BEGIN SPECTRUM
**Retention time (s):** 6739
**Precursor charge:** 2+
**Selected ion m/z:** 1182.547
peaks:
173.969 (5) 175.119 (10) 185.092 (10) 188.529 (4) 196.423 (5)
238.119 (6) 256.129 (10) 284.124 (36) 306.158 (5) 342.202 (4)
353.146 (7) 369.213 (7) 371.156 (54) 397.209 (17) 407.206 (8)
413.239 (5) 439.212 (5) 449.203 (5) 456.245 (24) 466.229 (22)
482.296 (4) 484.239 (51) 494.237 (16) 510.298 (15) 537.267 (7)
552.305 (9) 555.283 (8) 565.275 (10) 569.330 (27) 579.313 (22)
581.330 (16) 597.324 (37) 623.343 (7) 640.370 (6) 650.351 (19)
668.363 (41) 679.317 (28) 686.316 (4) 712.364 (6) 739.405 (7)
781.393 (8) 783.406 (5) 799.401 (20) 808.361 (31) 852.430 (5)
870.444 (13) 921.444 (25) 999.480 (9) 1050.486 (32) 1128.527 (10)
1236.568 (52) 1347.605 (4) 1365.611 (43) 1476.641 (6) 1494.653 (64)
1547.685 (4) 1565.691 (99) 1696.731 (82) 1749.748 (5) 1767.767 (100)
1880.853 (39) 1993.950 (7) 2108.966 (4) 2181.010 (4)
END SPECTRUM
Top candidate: SPADLLAMAEEWEIENASTMR
P(correct): 99%
Alternatives: none found
Mods: none | Share of listed intensity explained: 91% | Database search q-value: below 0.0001 | Source protein: Transcription termination factor Rho (rho, A1AXX5) | Residues: 26-46 | Protein's organism: Paracoccus denitrificans | Neutral mass: 2363.079 Da
Fragment annotation: 1767.767 y15, 1565.691 y13, 1696.731 y14, 1494.653 y12, 371.156 b4, 1236.568 y10, 484.239 b5, 1365.611 y11, 668.363 b7, 1880.853 y16, 597.324 b6, 284.124 int PAD, 1050.486 y9, 808.361 y7, 679.317 y6, 569.330 a6, 921.444 y8, 456.245 a5, 466.229 b5-H2O, 579.313 b6-H2O, 799.401 b8, 650.351 b7-H2O, 397.209 int PADL, 581.330 int PADLLA, 494.237 y4, 870.444 b9, 565.275 y5, 256.129 b3, 175.119 y1, 1128.527 b11, 185.092 b2, 999.480 b10, 407.206 y3, 781.393 b8-H2O, 353.146 b4-H2O, 1993.950 y17, 640.370 a7, 1476.641 y12-H2O, 238.119 b3-H2O, 306.158 y2, 1749.748 y15-H2O, 413.239 int ADLL, 852.430 b9-H2O, 1347.605 y11-H2O, 342.202 int DLL, 2108.966 y18, 1547.685 y13-H2O

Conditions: The sample was prepared from Paracoccus denitrificans SD1. Sample conditions: material: cells. Enzyme: trypsin. The spectra come from Orbitrap Exploris 480, and fragmentation was by HCD.